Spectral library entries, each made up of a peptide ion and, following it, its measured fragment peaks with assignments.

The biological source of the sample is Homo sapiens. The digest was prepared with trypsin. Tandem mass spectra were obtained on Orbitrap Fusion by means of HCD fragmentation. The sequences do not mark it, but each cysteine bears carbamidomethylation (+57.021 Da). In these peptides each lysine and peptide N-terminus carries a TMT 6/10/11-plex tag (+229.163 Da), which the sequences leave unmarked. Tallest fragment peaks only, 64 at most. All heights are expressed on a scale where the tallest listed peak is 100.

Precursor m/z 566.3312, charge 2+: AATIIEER
<peaks>
(136.820,8)
(158.092,38) = y1-17
(169.638,7)
(175.118,100) = y1
(188.159,8)
(226.276,53)
(227.102,7)
(230.169,84) = intact tag
(268.163,8)
(269.125,15)
(273.213,17) = a1
(287.134,13) = y2-17
(301.207,31) = b1
(304.162,93) = y2
(344.249,12) = a2
(372.243,21) = b2
(373.170,8)
(376.274,16)
(429.264,10)
(455.280,9) = b3-18
(473.288,67) = b3
(505.303,7)
(522.649,10)
(536.988,20)
(537.327,13)
(542.352,12)
(558.380,11) = a4
(568.370,11) = b4-18
(586.375,80) = b4
(589.807,15)
(659.362,9) = y5
(685.957,8)
(699.455,39) = b5
(704.913,9)
(705.157,7)
(726.413,13)
(760.421,9) = y6
(828.498,31) = b6
(831.457,19) = y7
(902.485,19)
(957.516,11)
(959.531,11)
(973.542,22)
(974.530,66)
(976.534,54)
</peaks>
Confidence in the match: confident, 99%

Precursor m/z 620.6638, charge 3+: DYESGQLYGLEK
<peaks>
(120.081,10)
(136.075,87) = imm Y
(143.118,7)
(145.060,8) = int SG
(159.091,4)
(162.086,5)
(173.148,6)
(175.119,7)
(175.156,7)
(186.087,11) = int GQ
(188.159,6)
(197.128,5)
(201.122,4)
(213.087,10)
(221.091,6) = int YG
(226.277,11)
(230.170,100) = intact tag
(248.180,30)
(273.118,4) = int SGQ
(329.236,5)
(343.255,8)
(345.195,11) = b1
(350.197,5)
(353.665,12)
(363.692,8)
(376.275,80) = y1
(382.174,6)
(433.299,14)
(444.263,6)
(473.329,24)
(480.261,7) = a2
(487.308,9) = y2-18
(505.318,56) = y2
(508.258,37) = b2
(543.360,5)
(561.351,6)
(565.282,22)
(588.874,11)
(589.314,22)
(604.379,5)
(609.305,4) = a3
(618.401,14) = y3
(637.301,34) = b3
(657.389,5)
(671.394,9)
(675.424,59) = y4
(696.331,4)
(697.404,5)
(706.320,6) = b4-18
(724.331,21) = b4
(726.371,6)
(742.420,6)
(763.349,5) = b5-18
(771.475,4)
(781.352,22) = b5
(798.383,17)
(838.482,22) = y5
(881.418,29) = a6
(908.402,4)
(909.414,74) = b6
(994.496,6) = a7
(1022.490,12) = b7
(1082.569,4)
(1084.585,5)
</peaks>
Confidence in the match: confident, 99%